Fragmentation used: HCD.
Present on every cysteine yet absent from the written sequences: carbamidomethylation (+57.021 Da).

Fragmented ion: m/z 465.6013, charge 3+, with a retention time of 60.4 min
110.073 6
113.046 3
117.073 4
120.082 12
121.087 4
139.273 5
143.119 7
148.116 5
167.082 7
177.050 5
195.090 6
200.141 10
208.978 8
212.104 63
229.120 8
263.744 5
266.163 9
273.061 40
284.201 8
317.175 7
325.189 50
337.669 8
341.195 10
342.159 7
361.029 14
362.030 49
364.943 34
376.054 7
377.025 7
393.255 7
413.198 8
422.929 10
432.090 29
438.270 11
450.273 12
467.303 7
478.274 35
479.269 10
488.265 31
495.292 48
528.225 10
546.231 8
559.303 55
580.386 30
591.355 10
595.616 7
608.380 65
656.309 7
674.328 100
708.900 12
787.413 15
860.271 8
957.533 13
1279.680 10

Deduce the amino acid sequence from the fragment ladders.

The precursor ion (m/z 465.6013, charge 3+) has a neutral mass of 1393.782 Da.

y series read C-terminus first; origin at water plus a proton (19.018):
y(n) 341.195: +322.177 = a gap, left open
y(n) 488.265: +147.070 = F
y(n) 559.303: +71.038 = A
y(n) 674.328: +115.025 = D
y(n) 787.413: +113.085 = L/I
Subtracting the last y ion from MH+: 607.38 = a gap, left open

From a start of one proton (1.007), the b ions read from the N-terminal end:
b2 212.104: +211.097 = a gap that fits N + P (order open)
b3 325.189: +113.085 = L/I
b4 438.270: +113.081 = L/I
b5 495.292: +57.022 = G
b6 608.380: +113.088 = L/I

Partial sequence: <211.097>LLGLLDAF<322.177>. L stands for leucine or isoleucine, which have the same mass.

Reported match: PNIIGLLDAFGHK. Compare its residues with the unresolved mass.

Gap 211.097 -> PN (211.096)
Gap 322.177 -> GHK (322.175)
The peptide's calculated mass is 1393.772 Da.

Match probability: 0.99
Assignments:
- y3, 341.20
- y4, 488.27
- y5, 559.30
- y6, 674.33
- y6++, 337.67
- y7, 787.41
- y9++, 479.27
- b2, 212.10
- b3, 325.19
- b4, 438.27
- b5, 495.29
- b6, 608.38
- y2-H2O, 266.16
- b5-NH3, 478.27
- b6-NH3, 591.36
- a5, 467.30
- a6, 580.39
- internal-GH, 195.09
- internal-LD, 229.12
- internal-FGH, 342.16
- internal-AFGH, 413.20
- imm(H), 110.07
- imm(F), 120.08